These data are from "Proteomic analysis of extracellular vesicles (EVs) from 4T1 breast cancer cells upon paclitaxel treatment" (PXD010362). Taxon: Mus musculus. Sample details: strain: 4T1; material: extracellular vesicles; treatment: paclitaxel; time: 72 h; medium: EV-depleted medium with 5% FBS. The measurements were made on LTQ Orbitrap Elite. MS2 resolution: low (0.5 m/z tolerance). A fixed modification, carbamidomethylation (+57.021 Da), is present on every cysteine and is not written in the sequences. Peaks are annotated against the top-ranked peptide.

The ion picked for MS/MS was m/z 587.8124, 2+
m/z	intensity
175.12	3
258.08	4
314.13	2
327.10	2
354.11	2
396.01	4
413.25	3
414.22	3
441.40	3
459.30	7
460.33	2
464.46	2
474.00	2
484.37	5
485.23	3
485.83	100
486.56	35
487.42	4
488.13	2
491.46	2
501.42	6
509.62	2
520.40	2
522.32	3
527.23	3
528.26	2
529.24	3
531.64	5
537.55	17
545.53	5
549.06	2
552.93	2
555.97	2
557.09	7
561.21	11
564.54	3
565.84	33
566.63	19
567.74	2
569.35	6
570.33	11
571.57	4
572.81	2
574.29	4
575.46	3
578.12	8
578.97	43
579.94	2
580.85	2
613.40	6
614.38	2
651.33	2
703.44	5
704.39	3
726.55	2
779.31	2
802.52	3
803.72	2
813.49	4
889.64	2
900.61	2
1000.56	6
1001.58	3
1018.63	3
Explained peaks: 578.97 (prec-H2O++); 501.42 (y4); 1000.56 (b10); 613.40 (y5-NH3); 484.37 (y4-NH3); 258.08 (b3); 813.49 (y7-NH3); 414.22 (b5-H2O); 1001.58 (b10 iso1); 175.12 (y1); 413.25 (y3-NH3); 527.23 (b6-H2O); 726.55 (y6-NH3); 614.38 (y5-NH3 iso1); 327.10 (b4-H2O)
Sequence: [+42.0106]-AGSSSLEAVRR (prob. 0.99)
PTMs: acetylation on the N-terminus
Calculated monoisotopic mass: 1173.6102 Da
Mass error: +0.0 ppm
Explained intensity: 21%
Order not fixed by the main ion series: A1-S3, S4-E7, A8-R10